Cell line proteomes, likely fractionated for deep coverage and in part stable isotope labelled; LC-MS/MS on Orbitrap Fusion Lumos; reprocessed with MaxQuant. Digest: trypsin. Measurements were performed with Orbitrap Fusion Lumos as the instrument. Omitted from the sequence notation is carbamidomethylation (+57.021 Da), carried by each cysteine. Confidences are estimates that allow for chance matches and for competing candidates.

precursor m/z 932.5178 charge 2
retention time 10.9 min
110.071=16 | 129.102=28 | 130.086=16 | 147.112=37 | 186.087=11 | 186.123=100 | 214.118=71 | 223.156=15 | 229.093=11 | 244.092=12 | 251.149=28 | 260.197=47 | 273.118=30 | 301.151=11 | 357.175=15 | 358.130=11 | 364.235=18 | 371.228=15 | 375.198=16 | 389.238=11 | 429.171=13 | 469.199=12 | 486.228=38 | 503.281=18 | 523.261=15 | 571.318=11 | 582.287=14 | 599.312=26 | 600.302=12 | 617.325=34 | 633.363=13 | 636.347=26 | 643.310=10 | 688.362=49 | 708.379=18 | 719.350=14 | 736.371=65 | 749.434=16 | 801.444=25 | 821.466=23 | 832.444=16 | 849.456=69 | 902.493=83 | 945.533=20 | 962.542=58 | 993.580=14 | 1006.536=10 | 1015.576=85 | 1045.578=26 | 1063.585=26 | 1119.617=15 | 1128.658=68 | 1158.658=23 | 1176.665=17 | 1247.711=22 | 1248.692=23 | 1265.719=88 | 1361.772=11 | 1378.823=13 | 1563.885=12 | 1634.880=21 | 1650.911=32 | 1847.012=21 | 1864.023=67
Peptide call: NVSGQIHLITLANNELK (prob. 99%)
Formula: C81H138N24O26; Calculated mass: 1863.0214 Da; Precursor mass error: -0.2 ppm; Explained intensity: 87%; Order taken from the database: N1-V2, G4-Q5
Fragment annotation: 147.11 (y1 +K), 260.20 (y2 +L), 389.24 (y3 +E), 503.28 (y4 +N), 617.33 (y5 +N), 688.36 (y6 +A), 801.44 (y7 +L), 902.49 (y8 +T), 1015.58 (y9 +I), 1128.66 (y10 +L), 1265.72 (y11 +H), 633.36 (y11 2+), 1563.89 (y14 +GQI), 1650.91 (y15 +S), 214.12 (b2 +NV), 301.15 (b3 +S), 486.23 (b5 +GQ), 599.31 (b6 +I), 736.37 (b7 +H), 849.46 (b8 +L), 962.54 (b9 +I), 1063.59 (b10 +T), 1176.67 (b11 +L), 1247.71 (b12 +A), 129.10 (y1-H2O), 130.09 (y1-NH3), 371.23 (y3-H2O), 600.30 (y5-NH3), 1248.69 (y11-NH3), 469.20 (b5-NH3), 582.29 (b6-NH3), 719.35 (b7-NH3), 1045.58 (b10-H2O), 1158.66 (b11-H2O), 186.12 (a2), 571.32 (a6), 708.38 (a7), 821.47 (a8), 1864.02 (prec), 186.09 (internal GQ), 223.16 (internal IH-CO), 229.09 (internal NN), 244.09 (internal NE), 251.15 (internal IH), 273.12 (internal SGQ), 357.18 (internal NEL), 364.24 (internal IHL), 429.17 (internal ANNE), 110.07 (imm. H)